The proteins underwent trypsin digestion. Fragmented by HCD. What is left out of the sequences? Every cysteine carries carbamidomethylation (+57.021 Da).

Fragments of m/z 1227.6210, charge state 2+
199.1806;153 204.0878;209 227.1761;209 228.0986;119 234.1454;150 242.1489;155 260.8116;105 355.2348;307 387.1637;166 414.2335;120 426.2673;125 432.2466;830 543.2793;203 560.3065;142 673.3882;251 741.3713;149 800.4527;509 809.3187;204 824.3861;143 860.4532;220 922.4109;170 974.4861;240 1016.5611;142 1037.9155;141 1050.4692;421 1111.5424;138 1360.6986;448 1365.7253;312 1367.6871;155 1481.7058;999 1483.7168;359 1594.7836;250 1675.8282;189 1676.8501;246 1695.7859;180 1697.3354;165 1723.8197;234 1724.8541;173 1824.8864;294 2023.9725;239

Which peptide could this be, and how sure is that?
LLQAGFTELPESGHWDIQPTSK (prob. 99%)

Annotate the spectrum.
1481.7058  y13
432.2466  y4
355.2348  b3
1824.8864  y16
673.3882  y6
1594.7836  y14
974.4861  y8
1723.8197  y15
860.4532  b8
227.1761  b2
543.2793  y5-NH3
242.1489  internal-LQ
199.1806  a2
234.1454  y2
560.3065  y5
1111.5424  y9
426.2673  b4
414.2335  y4-H2O